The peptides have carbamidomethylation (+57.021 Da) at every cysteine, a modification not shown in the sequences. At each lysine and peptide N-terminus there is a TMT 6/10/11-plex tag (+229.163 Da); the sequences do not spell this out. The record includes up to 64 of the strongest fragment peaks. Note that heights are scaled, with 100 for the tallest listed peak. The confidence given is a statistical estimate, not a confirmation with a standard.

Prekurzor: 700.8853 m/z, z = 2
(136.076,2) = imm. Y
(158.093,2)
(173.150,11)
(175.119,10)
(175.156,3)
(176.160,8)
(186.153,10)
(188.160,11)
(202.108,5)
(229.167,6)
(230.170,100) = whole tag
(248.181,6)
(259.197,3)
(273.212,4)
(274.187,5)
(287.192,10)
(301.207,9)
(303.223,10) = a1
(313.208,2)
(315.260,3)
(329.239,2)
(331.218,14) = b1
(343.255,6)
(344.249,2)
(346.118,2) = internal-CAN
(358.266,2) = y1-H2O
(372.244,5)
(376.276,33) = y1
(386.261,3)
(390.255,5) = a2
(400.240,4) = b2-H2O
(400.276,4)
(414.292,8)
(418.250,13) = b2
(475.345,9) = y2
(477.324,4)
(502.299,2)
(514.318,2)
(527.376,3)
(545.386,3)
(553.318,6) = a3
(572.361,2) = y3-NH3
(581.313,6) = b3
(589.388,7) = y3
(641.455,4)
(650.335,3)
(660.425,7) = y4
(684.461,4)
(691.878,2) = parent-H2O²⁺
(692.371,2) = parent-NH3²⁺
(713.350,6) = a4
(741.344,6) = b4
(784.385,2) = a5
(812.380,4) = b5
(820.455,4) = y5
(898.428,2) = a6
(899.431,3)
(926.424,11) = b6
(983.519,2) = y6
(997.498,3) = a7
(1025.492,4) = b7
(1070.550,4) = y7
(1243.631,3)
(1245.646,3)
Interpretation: TSYCANVK
Estimated probability: 0.99
Mods: only the fixed ones | Formula: C55[13C]8H103N13[15N]2O18S | Explained intensity: 62% | Order not shown by the fragments: none

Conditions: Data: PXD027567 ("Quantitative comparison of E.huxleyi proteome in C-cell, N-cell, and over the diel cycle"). Biological source: Emiliania huxleyi. Protease used: trypsin. Run on Q Exactive HF, fragmented with HCD.